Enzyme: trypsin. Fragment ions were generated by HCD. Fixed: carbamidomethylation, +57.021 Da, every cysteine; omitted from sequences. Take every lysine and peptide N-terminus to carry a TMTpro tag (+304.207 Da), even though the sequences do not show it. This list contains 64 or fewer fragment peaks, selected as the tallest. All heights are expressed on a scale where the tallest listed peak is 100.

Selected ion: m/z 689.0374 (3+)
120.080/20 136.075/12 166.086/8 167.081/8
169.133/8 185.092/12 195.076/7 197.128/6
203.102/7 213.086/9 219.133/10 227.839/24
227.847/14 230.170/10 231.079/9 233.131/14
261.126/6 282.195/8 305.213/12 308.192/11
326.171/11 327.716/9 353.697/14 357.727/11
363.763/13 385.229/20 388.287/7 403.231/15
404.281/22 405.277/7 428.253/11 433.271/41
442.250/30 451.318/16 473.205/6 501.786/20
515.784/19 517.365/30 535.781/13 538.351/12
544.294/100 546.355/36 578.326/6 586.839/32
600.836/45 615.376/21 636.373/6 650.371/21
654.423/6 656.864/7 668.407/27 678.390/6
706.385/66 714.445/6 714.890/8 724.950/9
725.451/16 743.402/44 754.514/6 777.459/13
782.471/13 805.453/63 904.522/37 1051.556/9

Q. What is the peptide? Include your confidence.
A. {"VIHDNFGIVEGLM[Oxidation]TTV": "99%"}

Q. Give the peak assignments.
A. {"544.29": "b7 2+", "706.39": "b10-NH3 2+", "600.84": "b8 2+", "743.40": "b11 2+", "442.25": "b5 2+", "517.37": "b2", "404.28": "b1", "650.37": "b9 2+", "385.23": "b4 2+", "120.08": "F immonium", "515.78": "b6 2+", "233.13": "internal-LM[Oxidation]-CO", "535.78": "b7-NH3 2+", "305.21": "whole tag", "185.09": "internal-TT-H2O", "219.13": "y2", "327.72": "b3 2+", "714.89": "b10 2+", "203.10": "internal-TT", "654.42": "b3", "261.13": "internal-LM[Oxidation]"}